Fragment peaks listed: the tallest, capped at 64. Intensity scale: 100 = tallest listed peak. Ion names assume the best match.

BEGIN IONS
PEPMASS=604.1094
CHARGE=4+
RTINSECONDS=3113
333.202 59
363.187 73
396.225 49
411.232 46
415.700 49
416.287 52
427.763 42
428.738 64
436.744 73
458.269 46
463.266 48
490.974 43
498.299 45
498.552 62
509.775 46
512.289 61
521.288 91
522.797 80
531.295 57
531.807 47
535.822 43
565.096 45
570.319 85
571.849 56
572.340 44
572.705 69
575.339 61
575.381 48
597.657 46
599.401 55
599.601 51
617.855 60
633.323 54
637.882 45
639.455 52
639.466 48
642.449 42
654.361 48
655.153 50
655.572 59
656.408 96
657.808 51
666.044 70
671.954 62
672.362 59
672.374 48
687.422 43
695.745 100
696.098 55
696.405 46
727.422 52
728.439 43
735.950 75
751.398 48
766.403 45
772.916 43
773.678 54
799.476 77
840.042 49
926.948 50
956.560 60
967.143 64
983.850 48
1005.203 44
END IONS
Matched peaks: 642.449 -> y6, 637.882 -> y11(2+), 687.422 -> y12(2+), 735.950 -> y13(2+), 490.974 -> y13(3+), 672.362 -> b7, 428.738 -> b9(2+), 570.319 -> b12(2+), 772.916 -> b15(2+), 727.422 -> y13-NH3(2+), 654.361 -> b7-H2O, 463.266 -> b10-H2O(2+), 599.601 -> p-H2O(4+)
Sequences that fit:
1. GSAKAKELASPVFEEVKKLVGIL: 90%
Chemical formula: C111H189N27O32
Matched intensity: 20%
Cleavages seen: 7 of 22
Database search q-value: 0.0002
Protein match: Tryptophan--tRNA ligase, mitochondrial (Wars2, Q9CYK1)
Location: 338-360
Species: Mus musculus
Observed mass: 2412.408 Da
Stretches of unproven order: G1-E7, L8-A9, F13-E15, V16-K17, K18-L23

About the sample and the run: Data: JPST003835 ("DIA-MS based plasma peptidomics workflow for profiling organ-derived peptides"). Sample from Mus musculus. The sample: material: liver; extract: endogenous peptide extract. There was no protease digestion in this experiment. Spectra were acquired on timsTOF HT.